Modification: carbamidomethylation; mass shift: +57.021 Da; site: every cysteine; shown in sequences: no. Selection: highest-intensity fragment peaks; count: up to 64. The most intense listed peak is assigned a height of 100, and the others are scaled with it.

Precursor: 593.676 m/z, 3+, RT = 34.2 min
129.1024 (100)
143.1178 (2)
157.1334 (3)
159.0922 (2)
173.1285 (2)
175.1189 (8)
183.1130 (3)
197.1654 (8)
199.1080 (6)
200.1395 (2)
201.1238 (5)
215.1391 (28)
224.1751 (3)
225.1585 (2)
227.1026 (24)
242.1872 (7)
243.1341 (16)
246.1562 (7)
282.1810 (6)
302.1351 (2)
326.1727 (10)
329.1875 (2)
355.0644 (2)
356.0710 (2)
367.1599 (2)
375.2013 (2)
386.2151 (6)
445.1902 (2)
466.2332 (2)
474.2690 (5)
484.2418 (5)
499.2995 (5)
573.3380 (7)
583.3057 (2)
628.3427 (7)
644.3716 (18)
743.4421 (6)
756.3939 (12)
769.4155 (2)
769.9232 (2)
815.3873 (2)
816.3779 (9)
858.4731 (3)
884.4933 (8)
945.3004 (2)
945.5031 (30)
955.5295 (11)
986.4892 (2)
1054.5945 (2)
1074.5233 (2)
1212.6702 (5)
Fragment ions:
m/z 175.1189: y1
m/z 224.1751: b2-H2O
m/z 225.1585: b2-NH3
m/z 242.1872: b2
m/z 329.1875: y3
m/z 386.2151: y4
m/z 499.2995: y5
m/z 628.3427: y6
m/z 756.3939: y7
m/z 769.4155: y15^2
m/z 769.9232: y15^2 iso1
m/z 884.4933: y8
m/z 955.5295: y9
m/z 1054.5945: y10
m/z 1212.6702: y12
Match: KLPEVSAVAKQEIGGPR
Confidence: 99%
Mods: none
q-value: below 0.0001
Neutral mass: 1778.006 Da
Residues the ladder does not order: K1-L2, P3-V5, S6-A7, G15-P16

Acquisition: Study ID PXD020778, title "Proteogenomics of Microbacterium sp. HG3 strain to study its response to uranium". Source species: Microbacterium sp. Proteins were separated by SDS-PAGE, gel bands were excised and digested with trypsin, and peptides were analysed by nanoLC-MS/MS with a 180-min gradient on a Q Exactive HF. Recorded for this sample: strain: HG3. Enzyme: trypsin. Acquisition was done on Q Exactive HF.